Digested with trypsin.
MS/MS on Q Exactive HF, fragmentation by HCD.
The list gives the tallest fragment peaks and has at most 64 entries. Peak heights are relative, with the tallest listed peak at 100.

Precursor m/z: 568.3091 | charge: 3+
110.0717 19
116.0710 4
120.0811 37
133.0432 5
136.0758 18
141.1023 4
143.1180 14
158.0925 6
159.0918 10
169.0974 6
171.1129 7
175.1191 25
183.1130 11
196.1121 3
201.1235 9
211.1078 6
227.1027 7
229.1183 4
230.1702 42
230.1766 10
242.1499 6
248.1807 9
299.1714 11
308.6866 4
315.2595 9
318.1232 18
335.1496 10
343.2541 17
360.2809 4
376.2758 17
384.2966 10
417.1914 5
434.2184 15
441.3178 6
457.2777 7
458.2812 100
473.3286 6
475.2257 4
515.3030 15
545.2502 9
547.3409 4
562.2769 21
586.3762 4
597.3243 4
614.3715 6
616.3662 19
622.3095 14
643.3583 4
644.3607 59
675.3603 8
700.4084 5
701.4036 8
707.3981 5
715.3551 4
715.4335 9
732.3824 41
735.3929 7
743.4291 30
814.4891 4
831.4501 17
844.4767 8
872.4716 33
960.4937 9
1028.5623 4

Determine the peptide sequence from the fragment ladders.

The 3+ precursor ion, m/z 568.3091, has neutral mass 1701.905 Da.

y ladder (C-terminus first), start = water + proton (19.018):
y1 175.1191: +156.1013 = R
y2 335.1496: +160.0305 = C(+57.02)
y3 434.2184: +99.0688 = V
y4 562.2769: +128.0585 = Q
y5 675.3603: +113.0834 = L/I
y6 732.3824: +57.0221 = G
y7 831.4501: +99.0677 = V
y8 960.4937: +129.0436 = E
Subtracting the last y ion from MH+: 742.42 = an open gap

b series | from N-terminus | start H+ (1.007):
b1 343.2541: +342.2468 = L/I with the terminal +229.16
b2 458.2812: +115.0271 = D
b3 644.3607: +186.0795 = W
b4 743.4291: +99.0684 = V
b5 872.4716: +129.0425 = E
b(n) 1028.5623: +156.0907 = possibly R, or G + V (order not shown)

The spectrum is assigned to (tmt)-LDWVEVGLQVC(cam)R, calculated mass 1701.908 Da. The ladders do not distinguish L from I.

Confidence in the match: 0.99
Interpreted peaks: 133.0432 immonium C(cam), 143.1180 internal GL-CO, 158.0925 y1-NH3, 159.0918 immonium W, 171.1129 internal GL, 175.1191 y1, 201.1235 internal VE-CO, 211.1078 internal VE-H2O, 229.1183 internal VE, 230.1702 tag ion, 242.1499 internal LQ, 299.1714 internal GLQ, 315.2595 a1, 318.1232 y2-NH3, 335.1496 y2, 343.2541 b1, 417.1914 y3-NH3, 434.2184 y3, 458.2812 b2, 545.2502 y4-NH3, 562.2769 y4, 616.3662 a3, 644.3607 b3, 675.3603 y5, 715.3551 y6-NH3, 715.4335 a4, 732.3824 y6, 743.4291 b4, 831.4501 y7, 844.4767 a5, 872.4716 b5, 960.4937 y8, 1028.5623 b7